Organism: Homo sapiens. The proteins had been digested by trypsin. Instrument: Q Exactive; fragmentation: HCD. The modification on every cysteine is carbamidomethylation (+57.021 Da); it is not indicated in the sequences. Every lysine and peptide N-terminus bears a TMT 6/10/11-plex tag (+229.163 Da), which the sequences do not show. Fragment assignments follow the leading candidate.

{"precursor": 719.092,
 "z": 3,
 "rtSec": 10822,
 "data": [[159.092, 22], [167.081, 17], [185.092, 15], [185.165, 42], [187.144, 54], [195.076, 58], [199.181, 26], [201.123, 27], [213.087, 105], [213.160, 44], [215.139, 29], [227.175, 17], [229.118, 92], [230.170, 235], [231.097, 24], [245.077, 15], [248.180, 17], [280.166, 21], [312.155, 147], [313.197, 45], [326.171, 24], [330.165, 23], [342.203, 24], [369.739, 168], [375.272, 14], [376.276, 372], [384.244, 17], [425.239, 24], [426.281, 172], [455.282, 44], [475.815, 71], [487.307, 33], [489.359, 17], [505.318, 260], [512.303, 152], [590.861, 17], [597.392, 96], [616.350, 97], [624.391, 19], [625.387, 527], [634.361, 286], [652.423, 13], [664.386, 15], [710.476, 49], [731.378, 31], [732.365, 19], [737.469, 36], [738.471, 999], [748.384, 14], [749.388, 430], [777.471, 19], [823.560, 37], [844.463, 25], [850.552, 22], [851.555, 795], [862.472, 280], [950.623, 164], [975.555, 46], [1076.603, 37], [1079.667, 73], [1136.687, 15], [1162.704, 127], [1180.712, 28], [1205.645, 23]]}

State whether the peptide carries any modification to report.
The answer is no.

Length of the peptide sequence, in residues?
Residue count: 16.

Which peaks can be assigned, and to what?
376.276 y1 +K | 505.318 y2 +E | 634.361 y3 +E | 749.388 y4 +D | 862.472 y5 +L | 975.555 y6 +L | 1076.603 y7 +T | 1205.645 y8 +E | 384.244 b2 +PG | 455.282 b3 +A | 512.303 b4 +G | 625.387 b5 +L | 738.471 b6 +L | 851.555 b7 +L | 950.623 b8 +V | 1079.667 b9 +E | 1180.712 b10 +T | 487.307 y2-H2O | 616.350 y3-H2O | 731.378 y4-H2O | 732.365 y4-NH3 | 844.463 y5-H2O | 1162.704 b10-H2O | 597.392 a5 | 710.476 a6 | 823.560 a7 | 185.165 internal LV-CO | 187.144 internal TL-CO | 199.181 internal LL-CO | 201.123 internal VE-CO | 213.087 internal ET-H2O | 213.160 internal LV | 215.139 internal TL | 227.175 internal LL | 229.118 internal VE | 231.097 internal ET | 245.077 internal DE | 312.155 internal VET-H2O | 330.165 internal VET | 342.203 internal LVE | 230.170 tag ion

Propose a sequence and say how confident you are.
PGAGLLLVETLLDEEK (very strong)

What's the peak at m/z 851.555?
m/z: 851.555 | Ion: b7 | Description: the first 7 residues (PGAGLLL), charge 1+

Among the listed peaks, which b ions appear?
b2, b3, b4, b5, b6, b7, b8, b9 and b10.

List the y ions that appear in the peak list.
y1, y2, y3, y4, y5, y6, y7 and y8.